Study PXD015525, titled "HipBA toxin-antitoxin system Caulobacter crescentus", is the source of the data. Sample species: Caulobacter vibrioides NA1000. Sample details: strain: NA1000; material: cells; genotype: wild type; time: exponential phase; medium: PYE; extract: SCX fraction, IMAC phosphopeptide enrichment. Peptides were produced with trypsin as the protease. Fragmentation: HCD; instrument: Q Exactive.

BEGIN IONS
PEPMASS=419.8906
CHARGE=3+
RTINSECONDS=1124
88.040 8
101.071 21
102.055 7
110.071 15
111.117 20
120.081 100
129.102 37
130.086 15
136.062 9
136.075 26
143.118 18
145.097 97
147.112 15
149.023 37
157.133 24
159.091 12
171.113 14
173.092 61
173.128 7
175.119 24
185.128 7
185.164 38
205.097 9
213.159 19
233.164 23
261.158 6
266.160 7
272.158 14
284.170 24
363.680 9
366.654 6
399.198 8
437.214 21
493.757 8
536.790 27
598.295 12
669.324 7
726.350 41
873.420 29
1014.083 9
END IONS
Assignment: TAVLFGAAQDHK
Assignment confidence: 0.99
Precursor mass error: -1.1 ppm
Explained intensity: 76%
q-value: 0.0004
Protein's organism: Caulobacter vibrioides
Assigned peaks: 88.04 = immonium D, 101.07 = immonium Q, 110.07 = immonium H, 120.08 = immonium F, 129.10 = y(1)-H2O, 130.09 = y(1)-NH3, 143.12 = int(AV-CO), 145.10 = a(2), 147.11 = y(1), 171.11 = int(AV), 173.09 = b(2), 185.16 = int(VL-CO), 205.10 = int(FG), 213.16 = int(VL), 233.16 = int(LF-CO), 261.16 = int(LF), 266.16 = y(2)-H2O, 272.16 = b(3), 284.17 = y(2), 363.68 = y(7)++, 399.20 = y(3), 437.21 = y(8)++, 493.76 = y(9)++, 598.30 = y(5), 669.32 = y(6), 726.35 = y(7), 873.42 = y(8)